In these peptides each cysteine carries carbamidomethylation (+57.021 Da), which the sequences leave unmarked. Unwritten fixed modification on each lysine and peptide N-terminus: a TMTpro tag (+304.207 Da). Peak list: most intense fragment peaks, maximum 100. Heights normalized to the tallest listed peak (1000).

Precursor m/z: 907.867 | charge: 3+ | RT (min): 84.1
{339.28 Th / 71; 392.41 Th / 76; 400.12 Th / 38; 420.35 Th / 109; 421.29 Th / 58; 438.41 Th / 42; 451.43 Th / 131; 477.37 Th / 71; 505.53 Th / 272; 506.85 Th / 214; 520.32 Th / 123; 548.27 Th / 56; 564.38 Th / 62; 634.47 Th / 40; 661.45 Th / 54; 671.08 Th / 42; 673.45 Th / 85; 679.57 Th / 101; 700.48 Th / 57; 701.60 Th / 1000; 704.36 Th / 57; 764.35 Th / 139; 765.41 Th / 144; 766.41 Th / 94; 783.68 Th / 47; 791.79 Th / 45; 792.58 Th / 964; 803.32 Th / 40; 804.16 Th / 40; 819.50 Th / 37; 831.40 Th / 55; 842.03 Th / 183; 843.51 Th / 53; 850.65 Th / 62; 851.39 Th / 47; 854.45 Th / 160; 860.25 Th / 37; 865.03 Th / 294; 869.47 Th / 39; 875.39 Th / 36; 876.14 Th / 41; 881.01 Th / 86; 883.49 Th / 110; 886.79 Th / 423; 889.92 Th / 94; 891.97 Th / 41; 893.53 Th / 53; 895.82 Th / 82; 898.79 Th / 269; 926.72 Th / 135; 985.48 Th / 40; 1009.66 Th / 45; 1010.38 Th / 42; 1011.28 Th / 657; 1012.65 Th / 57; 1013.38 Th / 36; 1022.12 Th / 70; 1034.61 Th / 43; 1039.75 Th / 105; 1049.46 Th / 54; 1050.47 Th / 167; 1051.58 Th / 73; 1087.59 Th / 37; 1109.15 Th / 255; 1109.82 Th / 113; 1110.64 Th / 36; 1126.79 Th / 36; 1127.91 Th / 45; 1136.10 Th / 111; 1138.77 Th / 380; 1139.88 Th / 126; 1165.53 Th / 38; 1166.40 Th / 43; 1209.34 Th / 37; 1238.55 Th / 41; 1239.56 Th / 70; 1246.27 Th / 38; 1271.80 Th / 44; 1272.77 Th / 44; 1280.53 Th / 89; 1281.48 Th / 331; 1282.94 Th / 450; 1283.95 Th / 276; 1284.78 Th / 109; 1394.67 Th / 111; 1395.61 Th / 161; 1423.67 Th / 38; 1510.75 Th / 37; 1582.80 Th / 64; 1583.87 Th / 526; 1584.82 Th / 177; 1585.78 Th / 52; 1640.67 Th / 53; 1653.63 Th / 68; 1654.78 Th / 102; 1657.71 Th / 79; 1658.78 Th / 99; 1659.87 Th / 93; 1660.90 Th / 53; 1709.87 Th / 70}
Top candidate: SLPVPQLVPETEDEKK
Estimated confidence: almost certain
Could also be: n/a
Mods: only the fixed ones; Intensity explained: 46%; Backbone bonds with an ion: 9 of 15; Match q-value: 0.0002; From protein: Cytosolic acyl coenzyme A thioester hydrolase (ACOT7, O00154); Residues: 341-356; Organism: Homo sapiens; Measured neutral mass: 2720.579 Da
Annotation: 392.41 is b(1); 451.43 is y(1); 477.37 is a(2); 505.53 is b(2); 506.85 is y(3)^2; 679.57 is y(6)^2; 701.60 is b(4); 792.58 is y(8)^2; 842.03 is y(9)^2; 898.79 is y(10)^2; 926.72 is b(6); 1011.28 is y(12)^2; 1039.75 is b(7); 1109.15 is y(14)^2; 1136.10 is b(15)^2; 1138.77 is b(8); 1139.88 is b(8) isotope; 1583.87 is y(8); 1584.82 is y(8) isotope

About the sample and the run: Origin (species): Homo sapiens. Urea lysis, reduction/alkylation, LysC/trypsin digestion, TMTpro 16-plex labelling, high-pH RP fractionation (24 proteome fractions; Fe-NTA then TiO2 phosphoenrichment), nanoLC C18 120 min on Orbitrap Fusion Lumos, SPS-MS3 for proteome, HCD MS2 for phosphoproteome. Proteins were digested with trypsin. Fragmentation was carried out by CID, with Orbitrap Fusion Lumos as the instrument. Expect fragment mass errors of up to 0.5 m/z.